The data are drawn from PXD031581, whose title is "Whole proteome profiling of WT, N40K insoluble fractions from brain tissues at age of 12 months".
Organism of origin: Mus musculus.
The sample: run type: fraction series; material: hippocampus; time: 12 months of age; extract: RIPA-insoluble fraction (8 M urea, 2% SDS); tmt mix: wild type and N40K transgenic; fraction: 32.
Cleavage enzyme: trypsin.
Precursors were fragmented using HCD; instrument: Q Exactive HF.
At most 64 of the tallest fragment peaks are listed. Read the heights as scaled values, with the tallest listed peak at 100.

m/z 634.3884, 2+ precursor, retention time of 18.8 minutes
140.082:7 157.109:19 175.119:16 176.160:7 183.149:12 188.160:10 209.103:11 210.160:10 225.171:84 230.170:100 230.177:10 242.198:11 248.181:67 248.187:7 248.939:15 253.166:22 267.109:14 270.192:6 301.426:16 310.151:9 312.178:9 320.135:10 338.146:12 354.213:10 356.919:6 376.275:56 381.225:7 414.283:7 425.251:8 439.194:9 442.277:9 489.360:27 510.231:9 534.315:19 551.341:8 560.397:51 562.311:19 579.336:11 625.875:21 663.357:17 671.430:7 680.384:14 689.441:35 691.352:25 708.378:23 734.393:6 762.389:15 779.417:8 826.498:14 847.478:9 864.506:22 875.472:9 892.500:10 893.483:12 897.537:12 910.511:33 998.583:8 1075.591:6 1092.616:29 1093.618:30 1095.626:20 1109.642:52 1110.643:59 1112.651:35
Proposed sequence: RITAHEALK[TMT6plex] (prob. 0.99)
Mods: a TMT 6/10/11-plex tag on K9 | Calculated monoisotopic mass: 1266.7611 Da | Error: +0.9 ppm | Explained intensity: 48% | Bonds covered: 7 of 8 | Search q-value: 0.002 | Residues whose order the peaks leave open: R1-I2
Fragment ions:
- 230.17: cleaved tag
- 242.20: a(2)
- 253.17: b(2)-NH3
- 270.19: b(2)
- 310.15: int TAH
- 320.14: int AHE-H2O
- 338.15: int AHE
- 354.21: b(3)-NH3
- 376.28: y(1)
- 414.28: a(4)
- 425.25: b(4)-NH3
- 439.19: int TAHE
- 442.28: b(4)
- 489.36: y(2)
- 551.34: a(5)
- 560.40: y(3)
- 562.31: b(5)-NH3
- 579.34: b(5)
- 625.88: p-NH3^2+
- 671.43: y(4)-H2O
- 680.38: a(6)
- 689.44: y(4)
- 691.35: b(6)-NH3
- 708.38: b(6)
- 762.39: b(7)-NH3
- 779.42: b(7)
- 826.50: y(5)
- 864.51: a(8)
- 875.47: b(8)-NH3
- 892.50: b(8)
- 897.54: y(6)
- 998.58: y(7)